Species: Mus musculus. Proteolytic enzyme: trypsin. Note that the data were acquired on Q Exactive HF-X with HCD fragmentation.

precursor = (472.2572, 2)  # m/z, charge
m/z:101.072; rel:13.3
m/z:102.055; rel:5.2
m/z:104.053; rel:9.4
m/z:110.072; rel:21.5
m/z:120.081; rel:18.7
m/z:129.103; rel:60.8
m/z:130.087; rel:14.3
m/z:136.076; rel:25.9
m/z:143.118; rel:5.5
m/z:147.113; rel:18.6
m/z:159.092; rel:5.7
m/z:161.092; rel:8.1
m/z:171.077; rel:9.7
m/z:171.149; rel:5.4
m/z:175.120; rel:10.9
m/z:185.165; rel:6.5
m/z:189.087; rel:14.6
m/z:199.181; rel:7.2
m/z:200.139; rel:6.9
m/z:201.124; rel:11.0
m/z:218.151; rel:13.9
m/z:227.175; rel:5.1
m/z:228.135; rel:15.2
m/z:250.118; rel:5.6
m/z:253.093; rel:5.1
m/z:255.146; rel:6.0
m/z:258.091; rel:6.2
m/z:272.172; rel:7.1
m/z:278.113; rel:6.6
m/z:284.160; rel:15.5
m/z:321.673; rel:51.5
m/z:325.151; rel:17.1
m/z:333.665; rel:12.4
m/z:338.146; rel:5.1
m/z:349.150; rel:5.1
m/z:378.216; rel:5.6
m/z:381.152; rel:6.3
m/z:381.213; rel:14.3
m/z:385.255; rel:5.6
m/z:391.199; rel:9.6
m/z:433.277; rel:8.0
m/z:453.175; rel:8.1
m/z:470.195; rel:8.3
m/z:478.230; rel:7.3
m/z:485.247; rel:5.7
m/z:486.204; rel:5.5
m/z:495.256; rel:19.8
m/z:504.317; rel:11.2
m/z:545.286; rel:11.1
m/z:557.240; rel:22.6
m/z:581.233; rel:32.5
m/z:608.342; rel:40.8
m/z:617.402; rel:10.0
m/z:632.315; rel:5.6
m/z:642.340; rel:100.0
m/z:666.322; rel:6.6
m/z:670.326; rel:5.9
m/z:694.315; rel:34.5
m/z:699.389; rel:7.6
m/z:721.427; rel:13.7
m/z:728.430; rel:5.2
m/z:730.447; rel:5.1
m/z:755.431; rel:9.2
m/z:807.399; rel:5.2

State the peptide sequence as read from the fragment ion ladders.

With m/z 472.2572 and charge 2+, the precursor has a neutral mass of 942.500 Da.

Series: y; read from: C-terminus; start: water plus a proton (19.018):
y1 175.120: +156.102 = R
y2 272.172: +97.052 = P
y3 385.255: +113.083 = L/I
y4 545.286: +160.031 = C(+57.02)
y5 642.340: +97.054 = P
y6 755.431: +113.091 = L/I
From the last y ion to the intact peptide (MH+): 188.08 = possibly G + M, or S + T (order not shown)

These singly charged ions give only part of the sequence: [gap 188.08]LPC[+57.0215]LPR. Each L may be isoleucine.

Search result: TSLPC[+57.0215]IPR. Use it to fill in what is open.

TS weighs 188.080, for the gap of 188.08.
The whole peptide comes to 942.496 Da, against 942.500 measured.

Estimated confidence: confident, 99%
Peak annotations: [(175.120, "y1"), (272.172, "y2"), (385.255, "y3"), (545.286, "y4"), (642.340, "y5"), (321.673, "y5(2+)"), (755.431, "y6"), (378.216, "y6(2+)"), (189.087, "b2"), (255.146, "y2-17"), (171.077, "b2-18"), (284.160, "b3-18"), (381.213, "b4-18"), (161.092, "a2")]
Likely interfering peptide: AEHDQLLLNYAK, 3+, precursor 472.25. Ions: y1 147.113, y2 218.151, b3 338.146, b4 453.175, y4 495.256, b5 581.233, y5 608.342, b6 694.315, y6 721.427, b7 807.399